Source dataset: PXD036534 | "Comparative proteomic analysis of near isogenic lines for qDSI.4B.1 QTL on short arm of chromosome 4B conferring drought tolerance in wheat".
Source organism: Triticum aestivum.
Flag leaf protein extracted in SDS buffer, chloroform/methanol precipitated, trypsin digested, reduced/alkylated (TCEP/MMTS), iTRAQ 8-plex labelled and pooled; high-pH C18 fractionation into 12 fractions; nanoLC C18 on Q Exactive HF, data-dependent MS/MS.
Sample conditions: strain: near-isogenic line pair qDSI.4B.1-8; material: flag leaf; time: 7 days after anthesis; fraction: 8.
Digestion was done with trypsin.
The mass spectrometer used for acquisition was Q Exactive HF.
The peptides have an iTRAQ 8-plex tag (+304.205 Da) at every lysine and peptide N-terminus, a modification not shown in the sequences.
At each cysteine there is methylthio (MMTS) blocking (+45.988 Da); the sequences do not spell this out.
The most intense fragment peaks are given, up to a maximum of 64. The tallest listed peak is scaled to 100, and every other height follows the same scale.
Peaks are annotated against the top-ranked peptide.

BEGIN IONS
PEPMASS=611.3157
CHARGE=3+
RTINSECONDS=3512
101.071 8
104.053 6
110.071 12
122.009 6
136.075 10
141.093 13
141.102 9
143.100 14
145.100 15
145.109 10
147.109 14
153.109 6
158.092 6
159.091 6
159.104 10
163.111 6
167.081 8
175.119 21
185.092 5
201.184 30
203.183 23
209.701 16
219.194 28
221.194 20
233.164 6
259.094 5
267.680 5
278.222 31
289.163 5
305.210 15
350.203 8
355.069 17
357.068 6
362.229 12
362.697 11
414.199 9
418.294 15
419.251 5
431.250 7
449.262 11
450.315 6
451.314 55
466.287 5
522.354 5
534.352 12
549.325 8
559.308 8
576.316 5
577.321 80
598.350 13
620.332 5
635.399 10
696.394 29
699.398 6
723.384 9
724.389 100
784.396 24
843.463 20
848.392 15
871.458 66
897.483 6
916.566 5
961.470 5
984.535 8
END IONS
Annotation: 451.314: y1, 598.350: y2, 699.398: y3, 350.203: y3^2, 848.392: y4, 961.470: y5, 362.229: b1, 449.262: b2, 577.321: b3, 724.389: b4, 871.458: b5, 984.535: b6, 534.352: y2-CH4SO, 635.399: y3-CH4SO, 784.396: y4-CH4SO, 897.483: y5-CH4SO, 431.250: b2-H2O, 559.308: b3-H2O, 549.325: a3, 696.394: a4, 843.463: a5, 101.071: Q immonium, 104.053: M immonium, 305.210: intact tag
Peptide call: GSQFFICTM(ox)K, probability 99%
PTMs: oxidation on M9
Formula: C67[13C]14H130N18[15N]2O21S3
Matched intensity: 54%
Backbone bonds with an ion: 9 of 9
Observed mass: 1830.925 Da